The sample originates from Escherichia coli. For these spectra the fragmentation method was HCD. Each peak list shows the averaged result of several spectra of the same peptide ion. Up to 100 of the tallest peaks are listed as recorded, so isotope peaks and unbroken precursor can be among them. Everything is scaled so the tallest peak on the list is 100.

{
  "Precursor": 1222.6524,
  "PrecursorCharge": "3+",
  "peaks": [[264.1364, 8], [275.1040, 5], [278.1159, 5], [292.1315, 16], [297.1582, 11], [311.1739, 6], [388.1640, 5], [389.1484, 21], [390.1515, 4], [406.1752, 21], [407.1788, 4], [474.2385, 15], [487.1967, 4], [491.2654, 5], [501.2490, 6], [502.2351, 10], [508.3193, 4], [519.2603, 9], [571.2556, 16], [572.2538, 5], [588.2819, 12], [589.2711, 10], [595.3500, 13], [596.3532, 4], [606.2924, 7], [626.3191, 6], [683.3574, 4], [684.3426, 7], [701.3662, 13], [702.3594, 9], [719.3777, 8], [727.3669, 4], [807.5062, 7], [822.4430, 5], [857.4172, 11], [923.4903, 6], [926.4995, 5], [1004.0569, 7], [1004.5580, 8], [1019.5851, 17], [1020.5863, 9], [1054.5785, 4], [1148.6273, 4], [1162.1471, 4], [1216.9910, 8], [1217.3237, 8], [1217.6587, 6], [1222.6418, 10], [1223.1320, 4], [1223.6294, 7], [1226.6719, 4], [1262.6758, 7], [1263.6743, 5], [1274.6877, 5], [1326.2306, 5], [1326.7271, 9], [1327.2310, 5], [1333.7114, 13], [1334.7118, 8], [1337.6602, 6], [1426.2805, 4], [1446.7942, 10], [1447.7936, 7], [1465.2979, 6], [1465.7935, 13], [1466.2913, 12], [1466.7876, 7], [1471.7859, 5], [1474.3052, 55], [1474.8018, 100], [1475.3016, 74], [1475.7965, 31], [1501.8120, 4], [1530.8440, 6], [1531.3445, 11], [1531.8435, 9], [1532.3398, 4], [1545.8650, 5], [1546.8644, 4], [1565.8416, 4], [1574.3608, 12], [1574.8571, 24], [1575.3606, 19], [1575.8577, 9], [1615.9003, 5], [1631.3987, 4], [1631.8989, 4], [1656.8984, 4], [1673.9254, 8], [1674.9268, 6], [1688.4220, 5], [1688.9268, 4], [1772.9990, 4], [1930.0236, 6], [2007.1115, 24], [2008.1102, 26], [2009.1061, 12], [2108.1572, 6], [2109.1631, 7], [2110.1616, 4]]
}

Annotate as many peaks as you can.
y4 at 508.3193, y5 at 595.3500, y7 at 807.5062, y9 at 1019.5851, y10 at 1148.6273, y11 at 1262.6758, y12 at 1333.7114, y13 at 1446.7942, y14 at 1545.8650, y15 at 1673.9254, y16 at 1772.9990, y18 at 2007.1115, y18++ at 1004.0569, y19 at 2108.1572, y19++ at 1054.5785, y24++ at 1326.2306, y27++ at 1474.3052, y28++ at 1530.8440, y29++ at 1574.3608, b2 at 292.1315, b3 at 406.1752, b4 at 519.2603, b5 at 606.2924, b6 at 719.3777, y15-NH3 at 1656.8984, y27-H2O++ at 1465.2979, y27-NH3++ at 1465.7935, y29-NH3++ at 1565.8416, b2-NH3 at 275.1040, b3-H2O at 388.1640, b3-NH3 at 389.1484, b4-H2O at 501.2490, b4-NH3 at 502.2351, b5-H2O at 588.2819, b5-NH3 at 589.2711, b6-H2O at 701.3662, a2 at 264.1364, a4 at 491.2654, p-NH3+++ at 1216.9910, internal YN at 278.1159, internal PAQ at 297.1582, internal PAQSLE at 626.3191, b3-NH3 isotope at 390.1515, b3 isotope at 407.1788, y5 isotope at 596.3532, b6-H2O isotope at 702.3594, y18++ isotope at 1004.5580, y9 isotope at 1020.5863, p-NH3+++ isotope at 1217.3237, p-NH3+++ 2nd isotope at 1217.6587, y11 isotope at 1263.6743, y24++ isotope at 1326.7271, y24++ 2nd isotope at 1327.2310, y12 isotope at 1334.7118, y13 isotope at 1447.7936, y27-NH3++ isotope at 1466.2913, y27-NH3++ 2nd isotope at 1466.7876, y27++ isotope at 1474.8018, y27++ 2nd isotope at 1475.3016, y27++ 3rd isotope at 1475.7965, y28++ isotope at 1531.3445, y28++ 2nd isotope at 1531.8435, y28++ 3rd isotope at 1532.3398, y14 isotope at 1546.8644, y29++ isotope at 1574.8571, y29++ 2nd isotope at 1575.3606, y29++ 3rd isotope at 1575.8577, y15 isotope at 1674.9268, y18 isotope at 2008.1102, y18 2nd isotope at 2009.1061, y19 isotope at 2109.1631, y19 2nd isotope at 2110.1616

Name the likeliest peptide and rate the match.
{"QYNISLPAQSLETLTPHVQVIANEPDLVSFLTK": "confident"}

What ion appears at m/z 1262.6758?
The signal at m/z 1262.6758 corresponds to y11, namely the last 11 residues (NEPDLVSFLTK), charge 1+.